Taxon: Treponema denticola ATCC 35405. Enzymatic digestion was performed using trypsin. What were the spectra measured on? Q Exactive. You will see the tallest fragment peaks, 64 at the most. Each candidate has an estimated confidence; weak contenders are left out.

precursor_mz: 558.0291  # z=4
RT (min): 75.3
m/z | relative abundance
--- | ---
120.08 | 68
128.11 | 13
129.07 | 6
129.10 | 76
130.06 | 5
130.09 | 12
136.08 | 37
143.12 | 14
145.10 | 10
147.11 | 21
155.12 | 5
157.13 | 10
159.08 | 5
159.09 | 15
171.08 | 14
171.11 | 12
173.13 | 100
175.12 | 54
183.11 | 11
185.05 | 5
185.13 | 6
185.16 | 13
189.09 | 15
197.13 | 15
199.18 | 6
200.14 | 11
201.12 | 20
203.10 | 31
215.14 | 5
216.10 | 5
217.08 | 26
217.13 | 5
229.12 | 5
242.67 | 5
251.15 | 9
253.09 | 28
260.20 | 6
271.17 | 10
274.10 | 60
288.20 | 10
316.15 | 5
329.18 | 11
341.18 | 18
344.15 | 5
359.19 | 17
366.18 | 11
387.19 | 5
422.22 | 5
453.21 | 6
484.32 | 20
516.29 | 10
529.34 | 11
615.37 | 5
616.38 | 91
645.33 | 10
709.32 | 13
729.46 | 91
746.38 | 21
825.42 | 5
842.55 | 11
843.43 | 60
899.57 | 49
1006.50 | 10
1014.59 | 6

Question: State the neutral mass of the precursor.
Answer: It is 2228.087 Da, since (m/z − 1.00728) × 4 gives that value.

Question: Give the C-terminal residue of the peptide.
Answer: Arginine (R)

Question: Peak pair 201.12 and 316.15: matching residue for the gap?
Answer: The difference is 115.03, which corresponds to aspartate (D), residue mass 115.03.

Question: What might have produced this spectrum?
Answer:
1. SIDDILHDWKYPTENNLR	confident

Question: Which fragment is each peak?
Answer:
mz,ion
175.12,y(1) +R
288.20,y(2) +L
516.29,y(4) +NN
645.33,y(5) +E
746.38,y(6) +T
843.43,y(7) +P
422.22,y(7)^2
1006.50,y(8) +Y
201.12,b(2) +SI
316.15,b(3) +D
271.17,y(2)-17
825.42,y(7)-18
183.11,b(2)-18
173.13,a(2)
344.15,internal IDD
366.18,internal LHD
136.08,imm Y
159.09,imm W

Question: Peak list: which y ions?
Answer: y1, y2, y4, y5, y6, y7 and y8.

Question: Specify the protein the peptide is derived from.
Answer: DNA processing protein DprA, putative (TDE_1207, Q73NE6), residues 282 to 299.

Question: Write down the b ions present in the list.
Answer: b2 and b3.